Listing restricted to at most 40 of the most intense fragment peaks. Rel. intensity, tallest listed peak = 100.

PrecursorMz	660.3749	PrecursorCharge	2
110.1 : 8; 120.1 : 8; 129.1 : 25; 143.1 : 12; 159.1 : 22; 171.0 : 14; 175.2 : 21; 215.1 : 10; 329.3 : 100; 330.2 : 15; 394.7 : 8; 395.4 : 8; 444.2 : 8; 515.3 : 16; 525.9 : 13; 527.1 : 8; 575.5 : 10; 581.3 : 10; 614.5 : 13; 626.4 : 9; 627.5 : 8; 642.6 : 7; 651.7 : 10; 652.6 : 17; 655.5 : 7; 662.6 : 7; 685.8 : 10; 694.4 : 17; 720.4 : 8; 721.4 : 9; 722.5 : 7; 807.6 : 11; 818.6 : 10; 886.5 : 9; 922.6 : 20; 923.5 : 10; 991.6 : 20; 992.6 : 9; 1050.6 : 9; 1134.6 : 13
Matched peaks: 175.2 = y1, 329.3 = y3, 444.2 = y4, 581.3 = y5, 694.4 = y6, 807.6 = y7, 922.6 = y8, 1050.6 = y9, 525.9 = y9²⁺, 575.5 = y10²⁺, 171.0 = b2, 626.4 = b6, 991.6 = b9, 215.1 = y2-NH3, 395.4 = y7-H2O²⁺, 143.1 = a2, 651.7 = parent-H2O²⁺, 110.1 = Imm-H, 923.5 = y8 isotope, 992.6 = b9 isotope
Ranked matches:
- GLVKDILHDPGR - 0.65
- GIVKDIIHDPGR - 0.35
I/L variants: identical fragment masses.
Measured neutral mass: 1318.735 Da

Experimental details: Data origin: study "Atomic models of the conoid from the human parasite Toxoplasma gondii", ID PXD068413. Biological source: Toxoplasma gondii. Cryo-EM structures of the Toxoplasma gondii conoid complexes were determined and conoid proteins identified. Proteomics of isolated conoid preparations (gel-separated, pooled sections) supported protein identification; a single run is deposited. Proteins were subjected to digestion with trypsin. The measurements were made on Orbitrap Eclipse. Fragment tolerance: 0.5 m/z.